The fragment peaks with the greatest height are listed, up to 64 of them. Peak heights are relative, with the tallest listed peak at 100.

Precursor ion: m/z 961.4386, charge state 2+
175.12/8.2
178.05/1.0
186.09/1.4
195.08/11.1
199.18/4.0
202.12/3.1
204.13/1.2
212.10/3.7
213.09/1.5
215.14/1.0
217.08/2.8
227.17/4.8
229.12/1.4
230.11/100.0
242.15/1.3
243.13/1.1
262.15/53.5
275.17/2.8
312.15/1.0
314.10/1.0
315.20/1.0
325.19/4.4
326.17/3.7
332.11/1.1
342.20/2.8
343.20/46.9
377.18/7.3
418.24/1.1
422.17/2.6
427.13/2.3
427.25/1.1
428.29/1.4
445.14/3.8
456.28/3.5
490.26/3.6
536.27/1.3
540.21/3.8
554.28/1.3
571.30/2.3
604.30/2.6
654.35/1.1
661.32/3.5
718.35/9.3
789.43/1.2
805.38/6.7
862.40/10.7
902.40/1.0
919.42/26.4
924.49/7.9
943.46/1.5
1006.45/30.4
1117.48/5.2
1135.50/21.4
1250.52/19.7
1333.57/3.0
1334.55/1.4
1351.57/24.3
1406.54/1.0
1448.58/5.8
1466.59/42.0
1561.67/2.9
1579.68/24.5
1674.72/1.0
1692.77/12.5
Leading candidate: TQLLDTDESGGSGGNLDSR (confidence 0.99)
Modified residues: none
Formula: C75H124N24O35
Error: -1.8 ppm
Intensity explained: 90%
Backbone bonds with an ion: 17 of 18
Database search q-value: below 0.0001
Neutral mass: 1920.863 Da
Fragment matches: y1 (175.12); internal LL-CO (199.18); a2 (202.12); b2-H2O (212.10); b2-NH3 (213.09); internal DT (217.08); internal LL (227.17); internal LD (229.12); b2 (230.11); internal QL (242.15); y2 (262.15); internal DTD-H2O (314.10); a3 (315.20); b3-H2O (325.19); b3-NH3 (326.17); internal DTD (332.11); internal LLD (342.20); b3 (343.20); y3 (377.18); a4 (428.29); b4 (456.28); y4 (490.26); b5-NH3 (554.28); b5 (571.30); y5 (604.30); b6-H2O (654.35); y6 (661.32); y7 (718.35); y8 (805.38); y9 (862.40); y10-NH3 (902.40); y10 (919.42); y11 (1006.45); y12 (1135.50); y13 (1250.52); y14-H2O (1333.57); y14-NH3 (1334.55); y14 (1351.57); y15-H2O (1448.58); y15 (1466.59); y16-H2O (1561.67); y16 (1579.68); y17 (1692.77)

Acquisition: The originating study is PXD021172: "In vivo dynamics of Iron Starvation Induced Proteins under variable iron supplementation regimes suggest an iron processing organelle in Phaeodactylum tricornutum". Derived from Phaeodactylum tricornutum. Sample details: material: cells. Peptides were produced with trypsin as the protease. The measurements were made on Q Exactive Plus.